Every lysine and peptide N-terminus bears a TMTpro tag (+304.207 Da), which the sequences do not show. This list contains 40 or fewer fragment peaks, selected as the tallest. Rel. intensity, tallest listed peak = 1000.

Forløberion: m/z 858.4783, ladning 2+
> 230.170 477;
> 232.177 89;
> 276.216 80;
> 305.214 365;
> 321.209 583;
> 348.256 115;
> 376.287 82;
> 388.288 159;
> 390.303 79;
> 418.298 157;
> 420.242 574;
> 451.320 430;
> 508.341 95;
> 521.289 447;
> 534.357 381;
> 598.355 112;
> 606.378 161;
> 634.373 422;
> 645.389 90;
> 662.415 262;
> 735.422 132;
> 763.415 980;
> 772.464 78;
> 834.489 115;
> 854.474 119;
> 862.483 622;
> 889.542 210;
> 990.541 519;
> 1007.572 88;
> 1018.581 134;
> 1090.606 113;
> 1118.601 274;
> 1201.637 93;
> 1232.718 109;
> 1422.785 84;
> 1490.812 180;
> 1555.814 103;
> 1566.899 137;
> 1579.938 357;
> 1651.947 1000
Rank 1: DTIEVQQM(+15.99)K (confident)
Monoisotopic mass: 1714.9421 Da; Precursor mass error: -0.0 ppm; Matched intensity: 62%; Termini: one end was not made by the enzyme; Residues the ladder does not order: none
Matched peaks:
tag ion 305.214
b1 420.242
y1 451.320
b2 521.289
y2-CH4SO 534.357
y2 598.355
a3 606.378
b3 634.373
y3-CH4SO 662.415
a4 735.422
b4 763.415
a5 834.489
y4 854.474
b5 862.483
y5-CH4SO 889.542
b6 990.541
y6-CH4SO 1018.581
a7 1090.606
b7 1118.601
b8-CH4SO 1201.637
y8-CH4SO 1232.718

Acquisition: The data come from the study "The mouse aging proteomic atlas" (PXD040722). Organism of origin: Mus musculus. Sample details: strain: C57BL/6J; genotype: wild type; mixed in run: ages 6, 15, 24 and 30 months. Protein cleavage by trypsin. Spectra were acquired on Orbitrap Fusion Lumos.